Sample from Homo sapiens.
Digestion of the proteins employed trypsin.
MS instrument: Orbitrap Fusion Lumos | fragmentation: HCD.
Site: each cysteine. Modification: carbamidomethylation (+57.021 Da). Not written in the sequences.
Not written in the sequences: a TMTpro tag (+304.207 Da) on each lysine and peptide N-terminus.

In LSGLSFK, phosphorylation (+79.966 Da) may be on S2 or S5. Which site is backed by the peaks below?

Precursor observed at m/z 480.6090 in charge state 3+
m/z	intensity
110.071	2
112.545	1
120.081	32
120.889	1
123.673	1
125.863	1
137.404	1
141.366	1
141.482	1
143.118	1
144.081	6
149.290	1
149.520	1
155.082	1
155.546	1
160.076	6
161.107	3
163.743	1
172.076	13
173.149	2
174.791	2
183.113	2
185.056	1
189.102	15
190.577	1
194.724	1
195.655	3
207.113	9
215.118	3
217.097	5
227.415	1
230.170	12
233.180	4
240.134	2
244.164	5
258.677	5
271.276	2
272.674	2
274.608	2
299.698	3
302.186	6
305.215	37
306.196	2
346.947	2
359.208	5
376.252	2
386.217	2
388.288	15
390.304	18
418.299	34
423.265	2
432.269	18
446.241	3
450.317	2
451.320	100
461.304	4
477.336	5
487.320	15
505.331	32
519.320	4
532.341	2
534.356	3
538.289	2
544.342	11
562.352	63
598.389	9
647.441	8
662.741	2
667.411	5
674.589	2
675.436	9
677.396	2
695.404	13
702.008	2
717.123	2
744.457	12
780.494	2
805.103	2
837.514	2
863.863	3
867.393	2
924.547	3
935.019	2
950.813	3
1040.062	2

Localization to S5 is in line with b2 at 505.331, b3 at 562.352 and b4 at 675.436; localization to S2 is not. Site: S5. Peptide: LSGLS(+79.97)FK.

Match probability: 0.99
Explained peaks: 451.32 [y1] | 598.39 [y2] | 299.70 [y2²⁺] | 418.30 [b1] | 505.33 [b2] | 562.35 [b3] | 675.44 [b4] | 667.41 [y3-H3PO4] | 780.49 [y4-H3PO4] | 837.51 [y5-H3PO4] | 924.55 [y6-H3PO4] | 487.32 [b2-H2O] | 544.34 [b3-H2O] | 744.46 [b5-H3PO4] | 390.30 [a1] | 477.34 [a2] | 534.36 [a3] | 647.44 [a4] | 120.08 [imm F] | 305.22 [intact tag]